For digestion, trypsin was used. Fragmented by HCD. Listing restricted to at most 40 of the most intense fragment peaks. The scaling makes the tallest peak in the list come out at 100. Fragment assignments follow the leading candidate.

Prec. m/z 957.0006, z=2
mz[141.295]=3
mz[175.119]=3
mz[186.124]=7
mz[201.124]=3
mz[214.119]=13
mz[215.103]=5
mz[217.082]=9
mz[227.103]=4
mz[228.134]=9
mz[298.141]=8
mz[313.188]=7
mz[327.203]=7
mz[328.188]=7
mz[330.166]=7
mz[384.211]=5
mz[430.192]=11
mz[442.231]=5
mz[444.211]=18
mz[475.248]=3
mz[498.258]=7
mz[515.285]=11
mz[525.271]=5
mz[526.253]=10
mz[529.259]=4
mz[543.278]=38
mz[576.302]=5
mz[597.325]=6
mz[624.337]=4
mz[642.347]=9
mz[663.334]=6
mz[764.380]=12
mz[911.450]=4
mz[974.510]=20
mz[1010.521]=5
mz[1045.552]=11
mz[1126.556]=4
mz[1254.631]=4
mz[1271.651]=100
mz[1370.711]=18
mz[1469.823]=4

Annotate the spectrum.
[(1271.65, "y12"), (543.28, "b5"), (974.51, "y9"), (1370.71, "y13"), (444.21, "b4"), (214.12, "internal-NV"), (764.38, "y7"), (1045.55, "y10"), (515.29, "a5"), (430.19, "internal-TNVD"), (526.25, "b5-NH3"), (228.13, "internal-IN"), (642.35, "b6"), (217.08, "b2"), (298.14, "internal-PEA"), (186.12, "internal-NV-CO"), (313.19, "internal-NVV"), (330.17, "b3"), (327.20, "internal-INV"), (663.33, "y6"), (215.10, "internal-VD"), (442.23, "internal-DINV"), (576.30, "y5"), (525.27, "b5-H2O"), (227.10, "internal-PE"), (624.34, "b6-H2O"), (1254.63, "y12-NH3"), (475.25, "y4")]

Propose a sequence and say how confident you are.
TDINVVPEAPITSTNVDK
Confidence: firm

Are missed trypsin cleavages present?
Count: 0.

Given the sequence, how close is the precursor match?
A theoretical m/z of 956.9967 puts the error at +4.0 ppm.

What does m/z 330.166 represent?
m/z 330.166 is labelled b3, which refers to the first 3 residues (TDI), charge 1+.

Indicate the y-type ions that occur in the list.
y4, y5, y6, y7, y9, y10, y12 and y13.